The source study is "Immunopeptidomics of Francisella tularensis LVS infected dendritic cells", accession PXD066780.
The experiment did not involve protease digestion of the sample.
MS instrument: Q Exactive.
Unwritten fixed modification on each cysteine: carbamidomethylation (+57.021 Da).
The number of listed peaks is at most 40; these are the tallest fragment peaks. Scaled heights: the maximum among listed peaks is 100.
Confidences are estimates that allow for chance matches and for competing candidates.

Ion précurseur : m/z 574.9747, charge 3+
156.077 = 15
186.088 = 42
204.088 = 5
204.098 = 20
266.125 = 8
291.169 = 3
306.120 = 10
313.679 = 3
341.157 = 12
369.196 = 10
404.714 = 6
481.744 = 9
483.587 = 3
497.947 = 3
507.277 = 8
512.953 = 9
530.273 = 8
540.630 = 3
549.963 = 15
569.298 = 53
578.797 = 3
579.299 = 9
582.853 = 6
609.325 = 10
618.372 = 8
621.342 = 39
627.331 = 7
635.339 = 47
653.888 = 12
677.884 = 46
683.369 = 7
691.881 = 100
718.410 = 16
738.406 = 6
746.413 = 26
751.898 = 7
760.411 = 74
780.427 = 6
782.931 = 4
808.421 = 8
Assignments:
204.098: y2 +QG
341.157: y3 +H
481.744: b7^2+
530.273: b8^2+ +P
578.797: b9^2+ +P
635.339: b10^2+ +I
691.881: b11^2+ +I
760.411: b12^2+ +H
186.088: y2-H2O
683.369: b11-NH3^2+
751.898: b12-NH3^2+
569.298: p-NH3^3+
266.125: internal HQ
Peptide matches: {"KEDRRYNPPIIHQG": "fairly confident, 90%"}
Chemical formula: C75H119N25O22; Monoisotopic mass: 1721.8962 Da; Share of listed intensity explained: 57%; Cleavages seen: 6 of 13; Taxon: Mus musculus